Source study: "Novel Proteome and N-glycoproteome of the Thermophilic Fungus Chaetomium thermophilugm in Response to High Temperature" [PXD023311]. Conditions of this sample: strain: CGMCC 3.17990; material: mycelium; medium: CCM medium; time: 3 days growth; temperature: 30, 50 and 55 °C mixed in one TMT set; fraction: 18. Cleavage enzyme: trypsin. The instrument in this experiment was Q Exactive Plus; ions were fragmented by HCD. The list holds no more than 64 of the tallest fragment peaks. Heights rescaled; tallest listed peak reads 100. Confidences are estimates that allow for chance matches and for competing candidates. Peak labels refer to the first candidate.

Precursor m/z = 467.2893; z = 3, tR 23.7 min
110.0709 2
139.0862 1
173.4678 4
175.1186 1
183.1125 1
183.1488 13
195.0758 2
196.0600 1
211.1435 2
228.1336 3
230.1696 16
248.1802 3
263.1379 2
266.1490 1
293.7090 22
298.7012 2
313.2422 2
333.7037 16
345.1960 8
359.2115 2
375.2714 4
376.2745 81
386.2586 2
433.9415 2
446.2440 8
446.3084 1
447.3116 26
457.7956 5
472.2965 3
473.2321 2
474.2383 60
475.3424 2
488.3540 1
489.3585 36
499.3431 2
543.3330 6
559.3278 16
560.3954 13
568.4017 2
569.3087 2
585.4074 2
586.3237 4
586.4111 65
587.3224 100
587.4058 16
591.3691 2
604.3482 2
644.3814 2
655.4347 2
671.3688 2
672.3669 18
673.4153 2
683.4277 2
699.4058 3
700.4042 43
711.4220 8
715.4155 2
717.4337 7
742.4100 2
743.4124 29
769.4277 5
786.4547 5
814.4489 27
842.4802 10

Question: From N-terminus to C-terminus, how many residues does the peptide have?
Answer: The peptide is 8 residues long.

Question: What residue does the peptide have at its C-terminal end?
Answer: Lysine (K).

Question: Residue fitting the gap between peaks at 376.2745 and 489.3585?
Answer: With a residue mass of 113.0841, leucine or isoleucine (L/I) matches the gap of 113.0840.

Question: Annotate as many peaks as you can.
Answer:
183.1488 → int PI-CO
211.1435 → int PI
228.1336 → int LN
230.1696 → intact tag
293.7090 → y3++
345.1960 → b1
376.2745 → y1
446.2440 → a2
474.2383 → b2
489.3585 → y2
559.3278 → a3
568.4017 → y3-H2O
569.3087 → b3-H2O
586.4111 → y3
587.3224 → b3
683.4277 → y4-NH3
700.4042 → b4
786.4547 → a5
814.4489 → b5

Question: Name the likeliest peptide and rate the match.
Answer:
- [TMT6plex]-DELLNPIK[TMT6plex]	99%
Apparently also in the isolation window: [TMT6plex]-ELAEAVIAK[TMT6plex] (3+, m/z 467.96): y2 447.3116, b2 472.2965, b3 543.3330, y3 560.3954, b5 743.4124, b6 842.4802